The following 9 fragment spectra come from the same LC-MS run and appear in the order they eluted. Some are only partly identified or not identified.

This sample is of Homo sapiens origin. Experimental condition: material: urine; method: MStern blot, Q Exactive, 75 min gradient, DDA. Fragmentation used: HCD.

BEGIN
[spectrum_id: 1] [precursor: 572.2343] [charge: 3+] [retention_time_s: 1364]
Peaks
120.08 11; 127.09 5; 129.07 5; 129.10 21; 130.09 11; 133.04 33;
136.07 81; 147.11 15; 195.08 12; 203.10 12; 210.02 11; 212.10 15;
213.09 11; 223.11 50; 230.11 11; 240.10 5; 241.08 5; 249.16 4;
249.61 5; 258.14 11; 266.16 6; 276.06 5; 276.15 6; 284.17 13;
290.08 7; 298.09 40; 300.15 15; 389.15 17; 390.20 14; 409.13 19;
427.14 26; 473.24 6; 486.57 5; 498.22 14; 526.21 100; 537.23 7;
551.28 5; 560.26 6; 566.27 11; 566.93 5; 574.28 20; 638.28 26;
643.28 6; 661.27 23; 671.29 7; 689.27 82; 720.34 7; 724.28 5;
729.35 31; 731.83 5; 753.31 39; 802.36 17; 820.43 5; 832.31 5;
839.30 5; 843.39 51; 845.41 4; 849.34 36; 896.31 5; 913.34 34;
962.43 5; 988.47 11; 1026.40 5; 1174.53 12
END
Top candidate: HC(+57.02)EVYLC(+57.02)DTM(+15.99)NEK, 99%
Formula: C69H107N19O26S3
Precursor mass error: +0.8 ppm
Source protein: Uromodulin (UMOD, P07911)
Location: 565-577
Order not shown by the fragments: H1-C2
Ion assignments: 147.11 y1, 276.15 y2, 390.20 y3, 537.23 y4, 638.28 y5, 753.31 y6, 913.34 y7, 298.09 b2, 427.14 b3, 526.21 b4, 689.27 b5, 802.36 b6, 129.10 y1-18, 130.09 y1-17, 258.14 y2-18, 473.24 y4-64, 574.28 y5-64, 849.34 y7-64, 896.31 y7-17, 409.13 b3-18, 661.27 a5, 276.06 int. C(+57.02)D, 290.08 int. C(+57.02)E, 389.15 int. C(+57.02)EV, 133.04 imm(C(cam)), 136.07 imm(Y)

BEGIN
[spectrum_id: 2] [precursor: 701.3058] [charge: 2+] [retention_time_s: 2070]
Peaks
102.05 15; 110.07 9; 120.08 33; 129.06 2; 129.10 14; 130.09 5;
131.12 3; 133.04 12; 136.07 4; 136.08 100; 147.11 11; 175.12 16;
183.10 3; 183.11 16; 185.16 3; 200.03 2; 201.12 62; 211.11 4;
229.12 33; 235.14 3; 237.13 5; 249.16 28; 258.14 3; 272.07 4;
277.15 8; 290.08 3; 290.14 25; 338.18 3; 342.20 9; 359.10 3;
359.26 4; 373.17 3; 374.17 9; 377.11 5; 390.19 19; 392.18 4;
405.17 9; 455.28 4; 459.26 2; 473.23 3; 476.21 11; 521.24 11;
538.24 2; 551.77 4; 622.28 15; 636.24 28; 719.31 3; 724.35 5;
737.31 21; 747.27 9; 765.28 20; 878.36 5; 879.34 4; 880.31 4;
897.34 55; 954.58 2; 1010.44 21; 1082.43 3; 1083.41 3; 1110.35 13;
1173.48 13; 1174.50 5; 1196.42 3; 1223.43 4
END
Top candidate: EVYLC(+57.02)DTMNEK, 99%
Formula: C58H92N14O22S2
Precursor mass error: +1.3 ppm
Source protein: Uromodulin (UMOD, P07911)
Location: 567-577
Order not shown by the fragments: E1-V2, N9-E10
Ion assignments: 147.11 y1, 390.19 y3, 521.24 y4, 622.28 y5, 737.31 y6, 897.34 y7, 1010.44 y8, 1173.48 y9, 229.12 b2, 392.18 b3, 129.10 y1-18, 130.09 y1-17, 258.14 y2-18, 373.17 y3-17, 719.31 y6-18, 879.34 y7-18, 880.31 y7-17, 211.11 b2-18, 374.17 b3-18, 102.05 a1, 201.12 a2, 249.16 int. YL-28, 277.15 int. YL, 359.10 int. C(+57.02)DT-18, 377.11 int. C(+57.02)DT, 133.04 imm(C(cam)), 136.08 imm(Y)

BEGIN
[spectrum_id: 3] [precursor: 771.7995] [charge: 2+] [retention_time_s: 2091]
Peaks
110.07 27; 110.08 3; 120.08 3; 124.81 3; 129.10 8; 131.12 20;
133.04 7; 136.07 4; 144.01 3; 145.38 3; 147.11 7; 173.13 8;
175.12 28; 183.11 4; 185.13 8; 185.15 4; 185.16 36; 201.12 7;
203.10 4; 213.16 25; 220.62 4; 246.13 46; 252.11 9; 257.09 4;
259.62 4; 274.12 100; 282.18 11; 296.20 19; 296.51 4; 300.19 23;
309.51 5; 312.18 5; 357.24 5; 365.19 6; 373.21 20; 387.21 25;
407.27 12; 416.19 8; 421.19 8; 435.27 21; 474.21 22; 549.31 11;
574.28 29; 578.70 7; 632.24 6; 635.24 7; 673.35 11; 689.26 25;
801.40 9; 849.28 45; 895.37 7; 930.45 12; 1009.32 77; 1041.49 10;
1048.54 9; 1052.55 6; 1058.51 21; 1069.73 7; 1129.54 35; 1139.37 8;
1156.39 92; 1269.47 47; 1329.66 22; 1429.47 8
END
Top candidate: IC(+57.02)IFC(+57.02)C(+57.02)GC(+57.02)C(+57.02)HR, 99%
Formula: C60H95N21O17S5
Precursor mass error: +1.7 ppm
Source protein: Hepcidin (HAMP, P81172)
Location: 65-75
Order not shown by the fragments: I1-C2
Ion assignments: 175.12 y1, 312.18 y2, 632.24 y4, 689.26 y5, 849.28 y6, 1009.32 y7, 1156.39 y8, 578.70 y8^2, 1269.47 y9, 635.24 y9^2, 274.12 b2, 387.21 b3, 1139.37 y8-17, 246.13 a2, 421.19 int. C(+57.02)IF, 110.07 imm(H), 120.08 imm(F), 133.04 imm(C(cam))

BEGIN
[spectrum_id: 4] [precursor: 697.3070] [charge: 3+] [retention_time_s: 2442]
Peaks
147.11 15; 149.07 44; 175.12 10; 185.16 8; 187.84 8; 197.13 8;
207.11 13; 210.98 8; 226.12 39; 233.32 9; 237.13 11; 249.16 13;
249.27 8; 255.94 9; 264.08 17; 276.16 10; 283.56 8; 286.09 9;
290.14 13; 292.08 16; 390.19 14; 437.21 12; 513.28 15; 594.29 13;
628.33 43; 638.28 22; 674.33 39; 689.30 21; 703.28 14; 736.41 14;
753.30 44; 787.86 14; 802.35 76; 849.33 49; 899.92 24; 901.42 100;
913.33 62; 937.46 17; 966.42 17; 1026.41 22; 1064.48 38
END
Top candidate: VYLHC(+57.02)EVYLC(+57.02)DTM(+15.99)NEK, 99%
Formula: C89H136N22O30S3
Precursor mass error: +1.8 ppm
Source protein: Uromodulin (UMOD, P07911)
Location: 562-577
Order not shown by the fragments: V1-H4, C5-E6, T12-M13
Ion assignments: 147.11 y1, 276.16 y2, 390.19 y3, 638.28 y5, 753.30 y6, 913.33 y7, 1026.41 y8, 513.28 b4, 802.35 b6, 901.42 b7, 1064.48 b8, 689.30 y6-64, 849.33 y13-17^2

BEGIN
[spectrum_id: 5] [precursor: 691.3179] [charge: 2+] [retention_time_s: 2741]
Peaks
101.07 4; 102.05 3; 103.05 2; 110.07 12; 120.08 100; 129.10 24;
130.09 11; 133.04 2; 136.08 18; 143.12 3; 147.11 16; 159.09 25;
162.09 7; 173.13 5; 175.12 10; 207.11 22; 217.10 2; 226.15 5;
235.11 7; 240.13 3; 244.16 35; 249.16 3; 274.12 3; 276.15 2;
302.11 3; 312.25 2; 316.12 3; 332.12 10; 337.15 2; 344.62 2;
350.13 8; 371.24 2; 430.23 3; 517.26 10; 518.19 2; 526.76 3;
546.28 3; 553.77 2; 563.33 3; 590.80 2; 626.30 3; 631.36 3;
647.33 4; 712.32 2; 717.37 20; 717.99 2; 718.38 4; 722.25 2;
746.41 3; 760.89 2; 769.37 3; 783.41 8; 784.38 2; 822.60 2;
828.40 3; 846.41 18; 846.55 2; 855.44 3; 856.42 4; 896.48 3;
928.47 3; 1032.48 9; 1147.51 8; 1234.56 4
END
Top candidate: FSDWESLSGEPK, 99%
Formula: C62H88N14O22
Precursor mass error: +1.1 ppm
Source protein: Low-density lipoprotein receptor-related protein 2 (LRP2, P98164)
Location: 526-537
Order not shown by the fragments: S6-L7, G9-E10
Ion assignments: 147.11 y1, 244.16 y2, 430.23 y4, 517.26 y5, 717.37 y7, 846.41 y8, 1032.48 y9, 1147.51 y10, 1234.56 y11, 235.11 b2, 350.13 b3, 129.10 y1-18, 130.09 y1-17, 226.15 y2-18, 828.40 y8-18, 217.10 b2-18, 332.12 b3-18, 518.19 b4-18, 207.11 a2, 274.12 int. DW-28, 302.11 int. DW, 102.05 imm(E), 120.08 imm(F), 159.09 imm(W)

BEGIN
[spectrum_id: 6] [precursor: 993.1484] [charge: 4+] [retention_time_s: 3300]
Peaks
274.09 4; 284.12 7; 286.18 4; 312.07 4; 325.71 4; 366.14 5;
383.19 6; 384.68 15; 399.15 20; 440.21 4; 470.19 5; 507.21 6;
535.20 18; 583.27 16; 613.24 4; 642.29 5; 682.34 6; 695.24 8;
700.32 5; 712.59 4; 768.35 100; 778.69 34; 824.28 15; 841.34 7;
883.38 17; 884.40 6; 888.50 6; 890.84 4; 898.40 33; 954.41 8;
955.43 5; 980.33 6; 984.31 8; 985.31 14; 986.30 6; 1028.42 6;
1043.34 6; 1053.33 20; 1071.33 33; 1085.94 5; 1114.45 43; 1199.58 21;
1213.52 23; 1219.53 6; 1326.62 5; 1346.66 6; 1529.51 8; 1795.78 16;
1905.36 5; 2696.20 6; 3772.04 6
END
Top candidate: (+43.01)-DGWHC(+57.02)EC(+57.02)SPGSC(+57.02)GPGLDC(+57.02)VPEGDALVC(+57.02)ADPC(+57.02)QAHR, 60%
Ion assignments: 768.35 y6, 384.68 y6^2, 883.38 y7, 954.41 y8, 1114.45 y9, 1213.52 y10, 1795.78 y16, 898.40 y16^2, 284.12 int. PEG, 383.19 int. PGLD, 399.15 int. PEGD, 470.19 int. PEGDA, 583.27 int. PEGDAL, 642.29 int. PGLDC(+57.02)V

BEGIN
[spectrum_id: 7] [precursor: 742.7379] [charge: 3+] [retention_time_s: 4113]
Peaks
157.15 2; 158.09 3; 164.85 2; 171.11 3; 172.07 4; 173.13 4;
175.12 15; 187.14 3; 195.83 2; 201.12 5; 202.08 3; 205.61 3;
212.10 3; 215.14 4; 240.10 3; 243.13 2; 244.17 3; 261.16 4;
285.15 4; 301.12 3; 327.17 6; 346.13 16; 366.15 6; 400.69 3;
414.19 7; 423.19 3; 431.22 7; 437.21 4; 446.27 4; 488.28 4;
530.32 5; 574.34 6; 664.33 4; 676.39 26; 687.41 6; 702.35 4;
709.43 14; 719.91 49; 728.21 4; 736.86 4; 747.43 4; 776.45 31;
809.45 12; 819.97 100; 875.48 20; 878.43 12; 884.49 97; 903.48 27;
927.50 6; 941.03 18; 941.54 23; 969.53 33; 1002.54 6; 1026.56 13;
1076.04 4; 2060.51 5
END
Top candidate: SSNGLESLSPEFLRPVPQLR, 90%
Formula: C98H160N28O31
Precursor mass error: +5.1 ppm
Source protein: Leucine-rich alpha-2-glycoprotein (LRG1, P02750)
Location: 100-119
Order not shown by the fragments: S1-N3, P10-R14, P15-L19
Ion assignments: 175.12 y1, 709.43 y6, 676.39 y11^2, 719.91 y12^2, 776.45 y13^2, 819.97 y14^2, 884.49 y15^2, 941.03 y16^2, 969.53 y17^2, 346.13 b4, 158.09 y1-17, 875.48 y15-18^2, 171.11 int. GL, 172.07 int. NG, 173.13 int. SL-28, 201.12 int. SL, 202.08 int. SN, 215.14 int. LE-28, 243.13 int. LE, 261.16 int. FL, 285.15 int. NGL, 414.19 int. NGLE, 941.54 y16^2 13C

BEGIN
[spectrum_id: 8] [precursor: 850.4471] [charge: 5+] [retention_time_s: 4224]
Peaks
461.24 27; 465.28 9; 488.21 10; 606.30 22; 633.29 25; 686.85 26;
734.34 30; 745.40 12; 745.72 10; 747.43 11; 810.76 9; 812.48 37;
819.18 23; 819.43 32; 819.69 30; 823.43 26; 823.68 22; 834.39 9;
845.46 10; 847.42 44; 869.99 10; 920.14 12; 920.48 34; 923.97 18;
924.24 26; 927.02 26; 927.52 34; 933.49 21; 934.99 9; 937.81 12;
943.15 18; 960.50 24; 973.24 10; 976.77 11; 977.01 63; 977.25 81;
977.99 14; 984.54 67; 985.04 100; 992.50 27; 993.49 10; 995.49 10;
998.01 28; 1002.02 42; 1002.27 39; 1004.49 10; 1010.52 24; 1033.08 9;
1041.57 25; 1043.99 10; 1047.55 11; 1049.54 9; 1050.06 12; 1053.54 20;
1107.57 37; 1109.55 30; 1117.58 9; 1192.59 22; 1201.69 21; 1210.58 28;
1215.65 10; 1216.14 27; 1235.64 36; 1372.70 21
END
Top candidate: LETPDFQLFKNGVAQEPVHLDSPAIKHQFLLTGDTQGR picked at isotope +1, 80% or LETPDFQLFKN(+0.98)GVAQEPVHLDSPAIKHQFLLTGDTQGR, 10%
Source protein: Alpha-1B-glycoprotein (A1BG, P04217)
Location: 53-90
Ion assignments (first sequence): 461.24 y4, 633.29 y6, 734.34 y7, 847.42 y8, 960.50 y9, 1107.57 y10, 1235.64 y11, 1372.70 y12, 686.85 y12^2, 934.99 y17^2, 992.50 y18^2, 1117.58 y20^2, 1215.65 y22^2, 810.76 y22^3, 920.14 y25^3, 488.21 int. PDFQ, 920.48 y25^3 13C, 1216.14 y22^2 13C

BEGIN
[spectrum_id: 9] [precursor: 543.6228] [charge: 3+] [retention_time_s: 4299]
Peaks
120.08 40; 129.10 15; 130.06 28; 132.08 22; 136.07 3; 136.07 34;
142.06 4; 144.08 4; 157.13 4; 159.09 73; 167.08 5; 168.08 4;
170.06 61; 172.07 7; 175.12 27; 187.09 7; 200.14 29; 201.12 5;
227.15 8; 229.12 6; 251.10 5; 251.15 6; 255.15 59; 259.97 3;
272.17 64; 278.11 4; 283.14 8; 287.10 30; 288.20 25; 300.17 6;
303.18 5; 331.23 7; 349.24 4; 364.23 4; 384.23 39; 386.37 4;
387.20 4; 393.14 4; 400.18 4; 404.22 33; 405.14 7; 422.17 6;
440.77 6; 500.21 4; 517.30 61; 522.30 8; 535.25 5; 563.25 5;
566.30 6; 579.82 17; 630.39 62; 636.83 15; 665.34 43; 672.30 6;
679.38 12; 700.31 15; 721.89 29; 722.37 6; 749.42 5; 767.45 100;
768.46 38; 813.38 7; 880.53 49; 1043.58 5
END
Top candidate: WLGNDYLHLLTQR, 99%
Formula: C75H113N21O20
Precursor mass error: -0.3 ppm
Source protein: Fibrinogen alpha chain (FGA, P02671)
Location: 708-720
Order not shown by the fragments: none
Ion assignments: 175.12 y1, 303.18 y2, 404.22 y3, 517.30 y4, 630.39 y5, 767.45 y6, 384.23 y6^2, 880.53 y7, 440.77 y7^2, 522.30 y8^2, 579.82 y9^2, 636.83 y10^2, 665.34 y11^2, 721.89 y12^2, 300.17 b2, 387.20 y3-17, 272.17 a2, 172.07 int. GN, 251.15 int. LH, 287.10 int. GND, 364.23 int. LHL, 393.14 int. NDY, 400.18 int. LGND, 136.07 imm(Y), 159.09 imm(W)